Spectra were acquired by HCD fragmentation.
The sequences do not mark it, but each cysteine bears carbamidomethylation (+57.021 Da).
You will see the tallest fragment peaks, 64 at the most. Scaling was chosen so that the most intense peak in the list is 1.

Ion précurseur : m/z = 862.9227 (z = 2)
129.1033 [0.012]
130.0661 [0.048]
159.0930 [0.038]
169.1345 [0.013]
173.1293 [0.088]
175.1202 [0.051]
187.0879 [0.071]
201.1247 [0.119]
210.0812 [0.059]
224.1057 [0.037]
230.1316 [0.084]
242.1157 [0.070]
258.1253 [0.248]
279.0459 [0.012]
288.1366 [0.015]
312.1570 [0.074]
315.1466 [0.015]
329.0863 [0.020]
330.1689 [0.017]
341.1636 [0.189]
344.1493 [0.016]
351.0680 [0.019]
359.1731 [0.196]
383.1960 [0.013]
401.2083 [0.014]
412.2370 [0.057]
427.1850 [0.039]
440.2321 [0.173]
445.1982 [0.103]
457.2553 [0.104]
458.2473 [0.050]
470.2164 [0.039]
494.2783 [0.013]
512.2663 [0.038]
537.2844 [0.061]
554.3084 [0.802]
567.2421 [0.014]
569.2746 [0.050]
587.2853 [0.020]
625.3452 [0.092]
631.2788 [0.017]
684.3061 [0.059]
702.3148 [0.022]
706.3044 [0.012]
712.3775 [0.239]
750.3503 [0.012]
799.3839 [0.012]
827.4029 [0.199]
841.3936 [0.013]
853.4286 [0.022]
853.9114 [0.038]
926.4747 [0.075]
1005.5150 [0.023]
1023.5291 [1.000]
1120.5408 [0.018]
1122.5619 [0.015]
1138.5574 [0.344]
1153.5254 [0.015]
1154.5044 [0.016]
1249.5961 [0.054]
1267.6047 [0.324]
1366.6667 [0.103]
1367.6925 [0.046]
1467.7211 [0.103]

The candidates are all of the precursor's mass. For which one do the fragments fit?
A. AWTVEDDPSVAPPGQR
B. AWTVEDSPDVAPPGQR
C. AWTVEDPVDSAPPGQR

Candidate C, AWTVEDPVDSAPPGQR. Compare the matched b and y ions: 16 for A, 16 for B and 18 for C.

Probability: 0.99
Annotation: 159.09 -> imm(W), 173.13 -> int(TV-CO), 175.12 -> y(1)+, 201.12 -> int(TV), 230.13 -> a(2)+, 258.13 -> b(2)+, 288.14 -> int(WT), 312.16 -> int(DPV), 330.17 -> int(TVE), 341.16 -> b(3)-H2O+, 344.15 -> int(VED), 359.17 -> b(3)+, 427.19 -> int(DPVD), 440.23 -> b(4)-H2O+, 445.20 -> int(TVED), 457.26 -> y(4)+, 458.25 -> b(4)+, 512.27 -> y(10)++, 537.28 -> y(5)-NH3+, 554.31 -> y(5)+, 569.27 -> b(5)-H2O+, 587.29 -> b(5)+, 625.35 -> y(6)+, 684.31 -> b(6)-H2O+, 702.31 -> b(6)+, 712.38 -> y(7)+, 827.40 -> y(8)+, 853.91 -> p-H2O++, 926.47 -> y(9)+, 1005.52 -> y(10)-H2O+, 1023.53 -> y(10)+, 1120.54 -> y(11)-H2O+, 1138.56 -> y(11)+, 1153.53 -> b(11)-H2O+, 1249.60 -> y(12)-H2O+, 1267.60 -> y(12)+, 1366.67 -> y(13)+, 1467.72 -> y(14)+